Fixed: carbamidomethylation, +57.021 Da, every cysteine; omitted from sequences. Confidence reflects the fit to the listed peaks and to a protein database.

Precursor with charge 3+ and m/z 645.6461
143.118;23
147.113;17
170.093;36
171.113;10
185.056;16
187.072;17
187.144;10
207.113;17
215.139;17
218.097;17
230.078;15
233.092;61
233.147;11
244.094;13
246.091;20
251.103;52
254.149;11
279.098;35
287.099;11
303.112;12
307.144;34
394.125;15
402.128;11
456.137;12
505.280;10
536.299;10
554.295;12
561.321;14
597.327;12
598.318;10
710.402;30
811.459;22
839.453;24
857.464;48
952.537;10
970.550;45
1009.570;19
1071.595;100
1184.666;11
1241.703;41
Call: YDDNGEGITLFRPSHLT, almost certain
Molecular formula: C85H127N23O29
Precursor error: -0.3 ppm
Explained intensity: 62%
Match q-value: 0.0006
Neutral mass: 1933.916 Da
Specificity: one end was not made by the enzyme
Identified fragments:
1071.595,y9
251.103,a2
857.464,y7
970.550,y8
1241.703,y11
279.098,b2
710.402,y6
839.453,y7-H2O
143.118,int(GI-CO)
215.139,y2-H2O
187.072,int(GE)
230.078,int(DN)
394.125,b3
244.094,int(GEG)
554.295,y5
1184.666,y10
287.099,int(DNG)
402.128,int(DDNG)
233.147,y2
536.299,y9^2+
171.113,int(GI)
952.537,y8-H2O

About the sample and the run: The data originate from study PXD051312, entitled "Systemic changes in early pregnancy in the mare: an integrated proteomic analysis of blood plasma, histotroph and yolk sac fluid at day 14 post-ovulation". Biological source: Equus caballus. Peptides were produced with trypsin as the protease. Note that fragmentation was by HCD.